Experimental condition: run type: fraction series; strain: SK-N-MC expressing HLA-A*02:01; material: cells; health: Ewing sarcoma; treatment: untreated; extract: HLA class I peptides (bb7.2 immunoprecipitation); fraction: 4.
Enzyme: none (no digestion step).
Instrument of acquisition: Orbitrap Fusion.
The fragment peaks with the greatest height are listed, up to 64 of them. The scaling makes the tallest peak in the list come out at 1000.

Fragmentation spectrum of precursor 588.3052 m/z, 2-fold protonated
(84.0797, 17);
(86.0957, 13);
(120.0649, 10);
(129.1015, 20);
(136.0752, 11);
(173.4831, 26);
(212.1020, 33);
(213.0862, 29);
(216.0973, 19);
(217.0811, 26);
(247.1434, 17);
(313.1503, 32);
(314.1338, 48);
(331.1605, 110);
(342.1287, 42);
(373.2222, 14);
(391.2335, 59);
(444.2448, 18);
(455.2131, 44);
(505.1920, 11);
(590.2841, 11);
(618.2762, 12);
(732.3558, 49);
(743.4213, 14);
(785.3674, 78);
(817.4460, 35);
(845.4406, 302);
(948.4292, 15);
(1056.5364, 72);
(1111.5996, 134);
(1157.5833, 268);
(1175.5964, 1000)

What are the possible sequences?
KVYPDELPNT
ID confidence: 90%

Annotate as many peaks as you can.
1175.5964 = parent+; 845.4406 = b7+; 331.1605 = y3+; 785.3674 = y7+; 1056.5364 = b9+; 391.2335 = b3+; 732.3558 = b6+; 314.1338 = y3-NH3+; 455.2131 = int(PDEL); 342.1287 = int(PDE); 817.4460 = a7+; 313.1503 = y3-H2O+; 217.0811 = y2-NH3+; 216.0973 = y2-H2O+; 444.2448 = y4+; 84.0797 = immonium K-NH3; 948.4292 = y8+; 373.2222 = b3-H2O+; 86.0957 = immonium L/I; 505.1920 = int(YPDE); 136.0752 = immonium Y; 120.0649 = y1+

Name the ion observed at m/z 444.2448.
The peak at m/z 444.2448 is y4+: the last 4 residues (LPNT), charge 1+.

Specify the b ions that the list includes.
b3, b6, b7 and b9.

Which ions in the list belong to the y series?
y1, y3, y4, y7 and y8.